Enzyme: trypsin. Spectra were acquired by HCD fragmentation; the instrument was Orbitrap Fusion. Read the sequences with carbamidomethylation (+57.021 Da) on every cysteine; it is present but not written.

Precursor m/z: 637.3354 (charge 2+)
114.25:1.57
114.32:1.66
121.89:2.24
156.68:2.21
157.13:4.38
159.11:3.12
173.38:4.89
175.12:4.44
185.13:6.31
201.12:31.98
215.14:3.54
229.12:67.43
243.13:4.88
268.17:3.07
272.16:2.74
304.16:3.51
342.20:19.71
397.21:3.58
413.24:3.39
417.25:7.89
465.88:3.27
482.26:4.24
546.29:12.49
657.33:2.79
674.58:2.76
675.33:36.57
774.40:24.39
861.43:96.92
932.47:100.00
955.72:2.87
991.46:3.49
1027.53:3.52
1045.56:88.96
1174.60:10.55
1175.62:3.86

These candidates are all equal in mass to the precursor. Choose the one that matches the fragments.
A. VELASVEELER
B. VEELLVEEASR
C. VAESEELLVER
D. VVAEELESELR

Option A: VELASVEELER. Matched b and y ions by option: 13 for A, 4 for B, 3 for C and 3 for D.

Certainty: very high, 99%
Peak annotations:
int LA-CO	157.13
y1	175.12
int LA	185.13
a2	201.12
int EL-CO	215.14
b2	229.12
int EL	243.13
int LAS	272.16
y2	304.16
b3	342.20
b4	413.24
y3	417.25
b5-H2O	482.26
y4	546.29
y5	675.33
y6	774.40
y7	861.43
y8	932.47
y9	1045.56
y10	1174.60